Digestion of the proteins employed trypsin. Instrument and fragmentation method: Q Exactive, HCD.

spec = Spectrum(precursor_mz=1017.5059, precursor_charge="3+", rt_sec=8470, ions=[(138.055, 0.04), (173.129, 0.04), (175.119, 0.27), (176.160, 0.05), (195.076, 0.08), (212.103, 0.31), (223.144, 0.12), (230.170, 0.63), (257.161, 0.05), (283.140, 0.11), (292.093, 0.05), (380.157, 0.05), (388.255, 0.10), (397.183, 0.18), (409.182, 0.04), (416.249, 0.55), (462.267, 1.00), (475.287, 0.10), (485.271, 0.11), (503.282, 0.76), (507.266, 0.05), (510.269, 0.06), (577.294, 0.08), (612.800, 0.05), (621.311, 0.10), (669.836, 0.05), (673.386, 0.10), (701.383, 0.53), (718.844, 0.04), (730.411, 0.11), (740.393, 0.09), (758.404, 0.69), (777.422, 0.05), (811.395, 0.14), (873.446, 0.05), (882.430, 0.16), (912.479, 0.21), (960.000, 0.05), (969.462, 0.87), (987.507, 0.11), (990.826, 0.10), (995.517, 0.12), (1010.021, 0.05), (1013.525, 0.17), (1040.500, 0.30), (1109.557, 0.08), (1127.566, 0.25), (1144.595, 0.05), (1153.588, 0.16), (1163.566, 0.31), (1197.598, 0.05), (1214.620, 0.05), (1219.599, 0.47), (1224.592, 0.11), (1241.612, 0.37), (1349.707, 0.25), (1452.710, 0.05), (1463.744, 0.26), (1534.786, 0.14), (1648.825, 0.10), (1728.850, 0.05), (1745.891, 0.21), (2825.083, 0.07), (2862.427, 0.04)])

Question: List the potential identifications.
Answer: (+229.16)-WSPTGPGTNNPNANLM(+15.99)LASASFDSTVR
Confidence: good
Next best: none

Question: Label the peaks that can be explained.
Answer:
- 175.119: y1
- 212.103: int NP
- 230.170: intact tag
- 257.161: y2-NH3
- 283.140: int PNA
- 388.255: a1
- 397.183: int NPNA
- 416.249: b1
- 462.267: y4
- 475.287: a2
- 485.271: b2-H2O
- 503.282: b2
- 510.269: int PNANL
- 577.294: y5
- 673.386: a4
- 701.383: b4
- 730.411: a5
- 740.393: b5-H2O
- 758.404: b5
- 811.395: y7
- 882.430: y8
- 912.479: b7
- 969.462: y9
- 995.517: b8-H2O
- 1013.525: b8
- 1040.500: y10
- 1109.557: b9-H2O
- 1127.566: b9
- 1153.588: y11
- 1224.592: b10-NH3
- 1241.612: b10
- 1349.707: y13-CH4SO
- 1452.710: b12
- 1463.744: y14-CH4SO
- 1534.786: y15-CH4SO
- 1648.825: y16-CH4SO
- 1745.891: y17-CH4SO

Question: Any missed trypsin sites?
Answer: Zero.